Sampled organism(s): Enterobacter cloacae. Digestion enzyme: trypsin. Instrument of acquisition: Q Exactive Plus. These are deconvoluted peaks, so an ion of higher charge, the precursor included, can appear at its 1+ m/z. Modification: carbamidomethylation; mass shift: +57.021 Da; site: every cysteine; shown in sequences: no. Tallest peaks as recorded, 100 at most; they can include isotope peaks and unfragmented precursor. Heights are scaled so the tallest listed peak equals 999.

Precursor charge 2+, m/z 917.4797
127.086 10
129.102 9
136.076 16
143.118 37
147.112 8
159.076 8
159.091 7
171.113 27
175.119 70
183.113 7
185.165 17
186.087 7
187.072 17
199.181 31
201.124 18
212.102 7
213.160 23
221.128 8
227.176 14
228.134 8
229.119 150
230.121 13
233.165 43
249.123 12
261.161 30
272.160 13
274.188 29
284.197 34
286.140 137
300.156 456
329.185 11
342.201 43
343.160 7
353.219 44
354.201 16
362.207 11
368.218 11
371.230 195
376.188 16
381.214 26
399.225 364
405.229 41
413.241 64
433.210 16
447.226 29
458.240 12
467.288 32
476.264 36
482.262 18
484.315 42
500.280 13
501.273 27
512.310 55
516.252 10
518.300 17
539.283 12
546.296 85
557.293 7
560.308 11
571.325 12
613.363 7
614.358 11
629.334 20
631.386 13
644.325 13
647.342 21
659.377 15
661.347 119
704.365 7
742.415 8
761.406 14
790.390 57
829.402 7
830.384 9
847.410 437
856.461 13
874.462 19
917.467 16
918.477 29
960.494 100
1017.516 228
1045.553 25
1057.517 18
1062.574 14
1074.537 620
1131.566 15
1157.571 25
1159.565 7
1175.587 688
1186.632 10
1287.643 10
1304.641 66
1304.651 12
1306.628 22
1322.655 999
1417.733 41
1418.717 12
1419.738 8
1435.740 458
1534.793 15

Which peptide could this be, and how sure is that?
LDAVIFTGGIGENAAMVR
Conf.: secure, 99%
Lower-ranked matches: -

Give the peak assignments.
y13 1322.655 | y12 1175.587 | y11 1074.537 | y14 1435.740 | b3 300.156 | y8 847.410 | b4 399.225 | y10 1017.516 | a4 371.230 | b2 229.119 | internal-DAV 286.140 | y6 661.347 | y9 960.494 | y1 175.119 | y13-H2O 1304.641 | y7 790.390 | b5 512.310 | internal-IF-CO 233.165 | a5 484.315 | y3 405.229 | y14-H2O 1417.733 | internal-AV-CO 143.118 | y4 476.264 | internal-AVI 284.197 | internal-IF 261.161 | y2 274.188 | internal-AV 171.113 | b4-H2O 381.214 | y12-H2O 1157.571 | internal-VI 213.160 | b9 874.462 | a2 201.124 | y11-NH3 1057.517 | internal-DA 187.072 | internal-VI-CO 185.165 | b6 659.377 | a3 272.160 | b9-H2O 856.461 | a6 631.386 | b2 iso1 230.121 | y6-NH3 644.325 | internal-FT 249.123 | y14-NH3 1418.717 | internal-TGGI 329.185 | internal-IFT 362.207 | y8-NH3 830.384 | y14-NH3 iso1 1419.738 | b7-H2O 742.415 | internal-FT-CO 221.128 | internal-GGI 228.134 | internal-TG 159.076 | y8-H2O 829.402 | internal-NA 186.087

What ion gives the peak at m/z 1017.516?
m/z 1017.516: y10, the last 10 residues (GIGENAAMVR), charge 1+.